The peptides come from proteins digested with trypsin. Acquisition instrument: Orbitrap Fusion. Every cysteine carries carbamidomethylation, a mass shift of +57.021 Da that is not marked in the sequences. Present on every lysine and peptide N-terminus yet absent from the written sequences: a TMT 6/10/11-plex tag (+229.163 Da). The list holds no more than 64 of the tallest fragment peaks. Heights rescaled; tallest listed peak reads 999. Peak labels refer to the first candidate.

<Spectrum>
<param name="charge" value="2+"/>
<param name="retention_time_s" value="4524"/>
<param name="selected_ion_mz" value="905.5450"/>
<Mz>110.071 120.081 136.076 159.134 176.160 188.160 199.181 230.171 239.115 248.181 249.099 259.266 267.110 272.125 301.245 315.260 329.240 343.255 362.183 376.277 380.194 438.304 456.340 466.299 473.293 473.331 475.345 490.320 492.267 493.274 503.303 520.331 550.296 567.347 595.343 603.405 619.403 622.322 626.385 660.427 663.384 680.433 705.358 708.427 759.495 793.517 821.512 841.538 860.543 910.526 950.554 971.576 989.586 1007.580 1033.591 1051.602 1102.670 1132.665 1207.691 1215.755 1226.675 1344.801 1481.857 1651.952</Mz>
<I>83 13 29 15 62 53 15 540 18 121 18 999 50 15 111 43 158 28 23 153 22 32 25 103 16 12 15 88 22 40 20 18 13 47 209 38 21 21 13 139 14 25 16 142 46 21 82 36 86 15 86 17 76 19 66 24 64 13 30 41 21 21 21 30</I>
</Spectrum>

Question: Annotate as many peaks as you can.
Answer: 376.28 (y1) | 490.32 (y2) | 603.41 (y3) | 660.43 (y4) | 759.50 (y5) | 860.54 (y6) | 989.59 (y7) | 1102.67 (y8) | 1215.76 (y9) | 1344.80 (y10) | 1481.86 (y11) | 329.24 (b1) | 466.30 (b2) | 595.34 (b3) | 708.43 (b4) | 821.51 (b5) | 950.55 (b6) | 1051.60 (b7) | 1207.69 (b9) | 473.29 (y2-NH3) | 971.58 (y7-H2O) | 1033.59 (b7-H2O) | 1132.67 (b8-H2O) | 301.25 (a1) | 438.30 (a2) | 567.35 (a3) | 680.43 (a4) | 793.52 (a5) | 239.12 (int(HE-CO)) | 249.10 (int(HE-H2O)) | 267.11 (int(HE)) | 362.18 (int(HEL-H2O)) | 380.19 (int(HEL)) | 110.07 (imm H) | 230.17 (cleaved tag)

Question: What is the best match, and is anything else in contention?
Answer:
  VHELLETVGLNK (secure)

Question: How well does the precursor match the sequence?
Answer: Taking 905.5456 as the calculated m/z, the error equals -0.6 ppm.

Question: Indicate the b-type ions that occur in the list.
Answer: b1, b2, b3, b4, b5, b6, b7 and b9.

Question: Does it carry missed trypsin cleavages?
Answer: It has none.

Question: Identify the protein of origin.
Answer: Oligopeptide transport ATP-binding protein OppF (oppF, P24137), residues 130 to 141.